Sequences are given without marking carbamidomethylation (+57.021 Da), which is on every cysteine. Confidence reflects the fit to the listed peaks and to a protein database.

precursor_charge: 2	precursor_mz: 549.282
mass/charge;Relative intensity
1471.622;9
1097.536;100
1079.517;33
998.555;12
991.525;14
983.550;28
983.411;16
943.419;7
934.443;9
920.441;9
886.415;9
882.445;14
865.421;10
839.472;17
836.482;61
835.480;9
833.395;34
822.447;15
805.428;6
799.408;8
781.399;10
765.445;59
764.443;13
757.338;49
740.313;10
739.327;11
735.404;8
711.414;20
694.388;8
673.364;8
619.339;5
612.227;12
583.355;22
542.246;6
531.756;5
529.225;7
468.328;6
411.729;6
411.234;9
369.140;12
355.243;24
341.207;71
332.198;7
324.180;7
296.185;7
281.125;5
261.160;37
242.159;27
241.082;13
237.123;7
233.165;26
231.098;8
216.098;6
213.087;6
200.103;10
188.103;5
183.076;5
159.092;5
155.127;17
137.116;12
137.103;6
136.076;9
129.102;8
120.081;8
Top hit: EEQQDILSK[Label:13C(6)15N(2)]
Conf.: confident
Competing matches: none in contention
Formula: C39[13C]6H76N10[15N]2O19
Theoretical neutral mass: 1096.5492 Da
Matched intensity: 22%
Bond coverage: 7 of 8
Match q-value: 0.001
Fragment annotation:
137.116	y1-18
155.127	y1
231.098	a2
241.082	b2-18
242.159	y2
355.243	y3
369.140	b3-18
411.234	y7-18(2+)
411.729	y7-17(2+)
468.328	y4
583.355	y5
612.227	b5-18
694.388	y6-17
711.414	y6
822.447	y7-17
839.472	y7

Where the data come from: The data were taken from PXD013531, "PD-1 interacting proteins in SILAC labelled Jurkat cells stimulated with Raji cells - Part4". organism=Homo sapiens. Recorded for this sample: strain: Jurkat T cells with heavy-labelled Raji B cells; material: PD-1-OST affinity-purified complexes from cell lysate; extract: Strep-Tactin affinity purification. Proteins were subjected to digestion with trypsin. MS used: Orbitrap Fusion Lumos. Where isotope peaks gave a fragment's charge, it was converted to its singly charged m/z.